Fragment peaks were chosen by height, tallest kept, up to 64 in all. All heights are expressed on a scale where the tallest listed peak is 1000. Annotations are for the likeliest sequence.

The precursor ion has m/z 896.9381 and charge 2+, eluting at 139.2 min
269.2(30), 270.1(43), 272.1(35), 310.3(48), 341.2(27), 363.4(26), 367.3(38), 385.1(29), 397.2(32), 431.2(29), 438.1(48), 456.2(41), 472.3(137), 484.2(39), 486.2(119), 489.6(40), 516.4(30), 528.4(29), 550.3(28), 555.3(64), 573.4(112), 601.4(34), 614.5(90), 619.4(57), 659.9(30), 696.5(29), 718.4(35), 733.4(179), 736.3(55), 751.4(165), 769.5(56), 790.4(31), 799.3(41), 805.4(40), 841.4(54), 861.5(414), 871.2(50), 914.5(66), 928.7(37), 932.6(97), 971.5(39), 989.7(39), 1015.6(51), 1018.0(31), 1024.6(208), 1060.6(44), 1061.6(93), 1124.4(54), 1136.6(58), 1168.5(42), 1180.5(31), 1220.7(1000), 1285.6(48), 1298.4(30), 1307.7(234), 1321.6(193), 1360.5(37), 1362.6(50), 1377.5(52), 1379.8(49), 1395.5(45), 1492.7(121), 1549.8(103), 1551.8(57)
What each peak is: 472.3 (y4), 619.4 (y5), 733.4 (y6), 861.5 (y8), 1024.6 (y9), 1220.7 (y11), 1307.7 (y12), 486.2 (b5), 573.4 (b6), 769.5 (b8), 932.6 (b9), 989.7 (b10), 1060.6 (b11), 1321.6 (b13), 1549.8 (b15), 601.4 (y5-H2O), 269.2 (b3-NH3), 397.2 (b4-H2O), 555.3 (b6-H2O), 751.4 (b8-H2O), 914.5 (b9-H2O), 971.5 (b10-H2O)
Peptide call: DVAEASPVYGANFPMPK
Estimated probability: 0.99
Mods: none | Chemical formula: C81H121N19O25S | Precursor error: +6.4 ppm | Matched intensity: 65% | Bonds covered: 9 of 16 | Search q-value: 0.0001 | Stretches of unproven order: D1-A5, P7-V8, P14-M15, P16-K17

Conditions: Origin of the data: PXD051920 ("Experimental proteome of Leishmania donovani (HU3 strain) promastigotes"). The sample originates from Leishmania donovani. Sample conditions: strain: HU3; material: promastigote cells; time: mid-logarithmic growth phase; medium: RPMI with 10% fetal bovine serum and hemin. The peptides result from digestion with trypsin. The instrument was LTQ Orbitrap Velos. Fragment m/z values are accurate only to about 0.5.